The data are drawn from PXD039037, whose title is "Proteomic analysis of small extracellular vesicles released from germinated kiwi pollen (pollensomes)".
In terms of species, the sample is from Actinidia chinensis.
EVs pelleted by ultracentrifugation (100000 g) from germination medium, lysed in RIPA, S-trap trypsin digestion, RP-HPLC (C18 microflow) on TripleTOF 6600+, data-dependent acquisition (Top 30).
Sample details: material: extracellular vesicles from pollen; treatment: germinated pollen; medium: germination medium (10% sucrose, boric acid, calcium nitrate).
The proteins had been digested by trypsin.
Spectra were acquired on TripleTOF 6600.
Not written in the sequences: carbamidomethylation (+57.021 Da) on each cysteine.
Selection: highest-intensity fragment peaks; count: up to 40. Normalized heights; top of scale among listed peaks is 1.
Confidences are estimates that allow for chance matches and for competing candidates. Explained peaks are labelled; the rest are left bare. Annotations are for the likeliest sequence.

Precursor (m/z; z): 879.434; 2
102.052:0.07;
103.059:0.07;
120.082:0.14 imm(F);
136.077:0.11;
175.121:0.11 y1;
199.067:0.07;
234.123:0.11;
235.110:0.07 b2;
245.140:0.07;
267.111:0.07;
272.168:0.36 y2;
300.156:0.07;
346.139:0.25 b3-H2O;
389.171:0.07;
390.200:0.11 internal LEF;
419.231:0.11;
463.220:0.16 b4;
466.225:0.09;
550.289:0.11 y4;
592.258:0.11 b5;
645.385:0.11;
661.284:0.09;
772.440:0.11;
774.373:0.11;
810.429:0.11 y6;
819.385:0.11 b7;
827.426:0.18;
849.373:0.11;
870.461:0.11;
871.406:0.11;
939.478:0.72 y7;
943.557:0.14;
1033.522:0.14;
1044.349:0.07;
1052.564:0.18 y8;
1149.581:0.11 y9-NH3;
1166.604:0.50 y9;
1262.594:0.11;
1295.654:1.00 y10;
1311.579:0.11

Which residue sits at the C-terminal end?
That is arginine (R).

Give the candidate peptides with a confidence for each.
FSEVENLEFLMFPR, 99%

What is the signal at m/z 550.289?
The signal at m/z 550.289 is annotated y4: the last 4 residues (MFPR), charge 1+.

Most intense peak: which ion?
What appears at m/z 1295.654 is y10, namely the last 10 residues (ENLEFLMFPR), charge 1+.

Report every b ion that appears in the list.
b2, b4, b5 and b7.